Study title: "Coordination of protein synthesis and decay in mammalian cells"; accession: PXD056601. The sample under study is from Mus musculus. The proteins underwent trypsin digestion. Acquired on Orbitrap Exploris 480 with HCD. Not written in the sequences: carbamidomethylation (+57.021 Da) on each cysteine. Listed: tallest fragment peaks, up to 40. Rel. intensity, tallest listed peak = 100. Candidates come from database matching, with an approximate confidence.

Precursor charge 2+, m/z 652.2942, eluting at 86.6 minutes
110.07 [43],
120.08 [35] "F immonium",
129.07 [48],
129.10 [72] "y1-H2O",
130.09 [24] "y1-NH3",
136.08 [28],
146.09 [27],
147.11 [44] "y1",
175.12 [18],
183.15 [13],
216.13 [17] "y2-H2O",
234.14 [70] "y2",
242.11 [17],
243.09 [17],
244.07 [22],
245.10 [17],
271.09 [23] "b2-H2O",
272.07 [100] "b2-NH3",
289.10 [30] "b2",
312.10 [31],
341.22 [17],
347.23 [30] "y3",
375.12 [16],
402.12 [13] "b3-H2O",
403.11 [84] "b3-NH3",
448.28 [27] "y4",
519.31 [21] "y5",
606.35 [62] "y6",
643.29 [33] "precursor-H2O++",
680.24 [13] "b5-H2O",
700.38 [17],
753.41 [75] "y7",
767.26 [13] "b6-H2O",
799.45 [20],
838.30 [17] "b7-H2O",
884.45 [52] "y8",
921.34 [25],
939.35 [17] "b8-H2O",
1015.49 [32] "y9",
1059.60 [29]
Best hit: QCMMFSATLSK
P(correct): 0.99
Mods: only the fixed ones | Monoisotopic mass: 1302.5771 Da | Intensity explained: 69% | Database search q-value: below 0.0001 | Source protein: ATP-dependent RNA helicase DDX39A (Ddx39a, Q8VDW0) | Protein positions: 222-232 | Taxon: Mus musculus | Residues the ladder does not order: Q1-C2